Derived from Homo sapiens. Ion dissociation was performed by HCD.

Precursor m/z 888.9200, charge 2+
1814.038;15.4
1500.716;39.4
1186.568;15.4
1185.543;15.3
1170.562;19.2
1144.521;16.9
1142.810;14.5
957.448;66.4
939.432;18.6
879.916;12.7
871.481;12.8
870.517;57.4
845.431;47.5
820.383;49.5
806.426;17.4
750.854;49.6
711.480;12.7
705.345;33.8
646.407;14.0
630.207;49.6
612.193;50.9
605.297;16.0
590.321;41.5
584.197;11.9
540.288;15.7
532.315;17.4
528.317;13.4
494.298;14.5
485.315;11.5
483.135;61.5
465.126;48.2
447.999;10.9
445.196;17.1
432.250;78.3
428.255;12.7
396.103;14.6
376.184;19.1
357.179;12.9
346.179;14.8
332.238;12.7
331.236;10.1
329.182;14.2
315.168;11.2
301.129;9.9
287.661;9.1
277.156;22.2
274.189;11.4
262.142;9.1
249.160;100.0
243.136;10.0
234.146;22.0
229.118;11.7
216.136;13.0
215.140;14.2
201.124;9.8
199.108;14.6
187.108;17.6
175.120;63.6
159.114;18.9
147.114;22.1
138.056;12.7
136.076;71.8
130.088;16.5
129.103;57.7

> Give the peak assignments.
[(147.114, "y1 +K"), (234.146, "y2 +S"), (432.250, "y4 +PT"), (590.321, "y6 +GT"), (705.345, "y7 +D"), (820.383, "y8 +D"), (1185.543, "y11 +EVH"), (750.854, "y14^2+ +SVE"), (277.156, "b2 +YI"), (129.103, "y1-18"), (130.088, "y1-17"), (216.136, "y2-18"), (939.432, "y9-18"), (346.179, "b3-18"), (249.160, "a2"), (879.916, "parent-18^2+"), (357.179, "int. GTPT"), (445.196, "int. SVEE"), (136.076, "imm Y")]

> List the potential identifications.
YISVEEVHDDGTPTSK - 0.99

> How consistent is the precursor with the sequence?
Theory gives m/z 888.9180; the error is then +2.3 ppm.